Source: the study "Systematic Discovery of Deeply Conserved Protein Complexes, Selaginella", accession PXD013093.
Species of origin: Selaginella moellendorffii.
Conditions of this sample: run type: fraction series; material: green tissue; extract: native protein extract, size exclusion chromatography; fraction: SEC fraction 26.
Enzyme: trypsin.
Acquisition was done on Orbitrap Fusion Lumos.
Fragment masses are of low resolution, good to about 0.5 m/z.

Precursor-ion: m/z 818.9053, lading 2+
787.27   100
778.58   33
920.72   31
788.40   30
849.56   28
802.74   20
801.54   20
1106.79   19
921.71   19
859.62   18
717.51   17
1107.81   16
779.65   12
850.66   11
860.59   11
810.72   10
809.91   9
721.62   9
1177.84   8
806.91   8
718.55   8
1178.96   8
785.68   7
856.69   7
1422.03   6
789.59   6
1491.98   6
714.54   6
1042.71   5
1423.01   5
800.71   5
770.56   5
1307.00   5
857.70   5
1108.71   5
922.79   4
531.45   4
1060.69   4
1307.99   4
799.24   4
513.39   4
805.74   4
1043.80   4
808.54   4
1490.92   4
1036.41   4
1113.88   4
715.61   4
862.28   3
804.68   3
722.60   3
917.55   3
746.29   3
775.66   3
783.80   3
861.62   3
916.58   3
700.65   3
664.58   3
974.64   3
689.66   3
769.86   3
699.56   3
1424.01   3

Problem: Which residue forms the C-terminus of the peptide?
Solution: Lysine [K].

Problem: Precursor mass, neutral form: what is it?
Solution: Mass (neutral) 1635.796 Da, computed as (m/z − 1.00728) × 2.

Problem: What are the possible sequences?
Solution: {"SKDEAWAAGGSGM[Oxidation]LLK": "99%"}

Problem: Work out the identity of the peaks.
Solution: b5-H2O = 513.39, b5 = 531.45, y6 = 664.58, b6-H2O = 699.56, b6 = 717.51, b6 13C = 718.55, y7 = 721.62, y7 13C = 722.60, b7-H2O = 770.56, y15++ = 775.66, y8 = 778.58, y8 13C = 779.65, prec-H2O++ = 809.91, y9 = 849.56, y9 13C = 850.66, b8 = 859.62, b8 13C = 860.59, b9 = 916.58, y10 = 920.72, y10 13C = 921.71, b11-H2O = 1042.71, b11-H2O 13C = 1043.80, b11 = 1060.69, y11 = 1106.79, y11 13C = 1107.81, y12 = 1177.84, y12 13C = 1178.96, b15 = 1490.92

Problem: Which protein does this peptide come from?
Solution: Photosystem II stability/assembly factor (SELMODRAFT_228809, D8SFG9), residues 341 to 356; the same sequence is also encoded elsewhere (other genes: 1).